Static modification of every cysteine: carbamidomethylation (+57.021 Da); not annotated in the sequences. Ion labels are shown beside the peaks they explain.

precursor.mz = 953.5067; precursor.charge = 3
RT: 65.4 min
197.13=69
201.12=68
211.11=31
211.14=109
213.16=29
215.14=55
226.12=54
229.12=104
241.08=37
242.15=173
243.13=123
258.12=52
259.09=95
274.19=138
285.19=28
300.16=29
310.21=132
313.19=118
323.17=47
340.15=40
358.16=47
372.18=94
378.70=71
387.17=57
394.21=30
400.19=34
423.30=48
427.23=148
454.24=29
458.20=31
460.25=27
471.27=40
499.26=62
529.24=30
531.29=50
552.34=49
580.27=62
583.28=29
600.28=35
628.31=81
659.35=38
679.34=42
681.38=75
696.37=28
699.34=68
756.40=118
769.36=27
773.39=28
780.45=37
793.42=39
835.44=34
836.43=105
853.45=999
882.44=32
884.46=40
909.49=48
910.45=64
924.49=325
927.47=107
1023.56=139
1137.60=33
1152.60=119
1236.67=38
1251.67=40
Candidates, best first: unknown
Neutral mass: 2857.498 Da

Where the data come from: Protein digestion was performed with trypsin. Method used for fragmentation: HCD.